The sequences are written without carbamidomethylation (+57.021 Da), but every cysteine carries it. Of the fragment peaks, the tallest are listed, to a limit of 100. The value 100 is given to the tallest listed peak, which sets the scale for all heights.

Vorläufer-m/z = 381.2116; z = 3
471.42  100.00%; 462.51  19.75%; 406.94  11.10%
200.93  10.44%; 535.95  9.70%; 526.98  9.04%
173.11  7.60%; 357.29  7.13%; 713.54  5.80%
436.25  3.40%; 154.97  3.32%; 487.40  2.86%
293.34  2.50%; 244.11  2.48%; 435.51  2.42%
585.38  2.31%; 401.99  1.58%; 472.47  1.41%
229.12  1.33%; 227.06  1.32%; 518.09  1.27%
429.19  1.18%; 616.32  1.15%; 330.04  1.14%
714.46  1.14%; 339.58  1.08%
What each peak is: y4 = 487.40, y4 2+ = 244.11, y5 +E = 616.32, y6 +P = 713.54, y6 2+ = 357.29, y7 2+ +V = 406.94, y8 2+ +E = 471.42, y9 2+ +Q[+0.9840] = 535.95, b2 +AQ[+0.9840] = 200.93, y8-H2O 2+ = 462.51, y9-H2O 2+ = 526.98, a2 = 173.11, y6 13C = 714.46
Assignment: AQ[+0.9840]EVPEAIRK
Confidence: high
Competing matches: n/a
Mods: deamidation on Q2
Formula: C49H84N14O17
Explained intensity: 89%
Bonds covered: 6 of 9
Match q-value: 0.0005
From protein: Small ribosomal subunit protein uS5 (rpsE, P21467)

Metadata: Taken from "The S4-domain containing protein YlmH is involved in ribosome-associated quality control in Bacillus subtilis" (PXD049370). The sample originates from Bacillus subtilis subsp. subtilis str. 168. Conditions of this sample: strain: 168; material: cells; medium: LB; extract: anti-FLAG affinity pull-down, in-gel tryptic digest. Proteins were subjected to digestion with trypsin. Spectra were acquired on Q Exactive Plus. Fragments were measured at unit resolution, so match them within 0.5 m/z.